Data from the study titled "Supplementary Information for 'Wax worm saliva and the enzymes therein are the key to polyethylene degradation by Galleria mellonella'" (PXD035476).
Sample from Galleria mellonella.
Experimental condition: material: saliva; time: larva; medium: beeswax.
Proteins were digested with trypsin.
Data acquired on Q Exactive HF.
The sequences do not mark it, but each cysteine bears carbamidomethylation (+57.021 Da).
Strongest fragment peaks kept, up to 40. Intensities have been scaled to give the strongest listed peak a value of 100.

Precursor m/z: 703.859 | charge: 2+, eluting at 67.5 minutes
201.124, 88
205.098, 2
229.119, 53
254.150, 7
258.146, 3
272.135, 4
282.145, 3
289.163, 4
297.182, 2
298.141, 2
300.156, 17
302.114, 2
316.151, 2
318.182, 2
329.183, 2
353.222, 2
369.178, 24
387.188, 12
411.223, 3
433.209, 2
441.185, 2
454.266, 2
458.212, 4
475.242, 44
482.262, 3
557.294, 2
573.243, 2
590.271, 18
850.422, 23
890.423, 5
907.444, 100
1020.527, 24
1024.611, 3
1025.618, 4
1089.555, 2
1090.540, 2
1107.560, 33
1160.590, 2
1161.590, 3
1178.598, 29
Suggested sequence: DIASLGFLDWNR [firm]
Mods: none | Molecular formula: C64H95N17O19 | Explained intensity: 95% | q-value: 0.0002 | From protein: Uncharacterized protein LOC113523409 (LOC113523409, A0ABM3N6Z2) | Position in protein: 234-245 | Residues whose order the peaks leave open: D1-I2, F7-L8, N11-R12
Ion assignments: 201.124 a2; 205.098 int(GF); 229.119 b2; 258.146 int(SLG); 272.135 y2-NH3; 282.145 b3-H2O; 289.163 y2; 300.156 b3; 302.114 int(DW); 318.182 int(LGF); 329.183 int(ASLG); 369.178 b4-H2O; 387.188 b4; 433.209 int(GFLD); 458.212 y3-NH3; 475.242 y3; 482.262 b5-H2O; 557.294 b6; 573.243 y4-NH3; 590.271 y4; 850.422 y6; 890.423 y7-NH3; 907.444 y7; 1020.527 y8; 1089.555 y9-H2O; 1090.540 y9-NH3; 1107.560 y9; 1160.590 y10-H2O; 1161.590 y10-H2O M+1; 1178.598 y10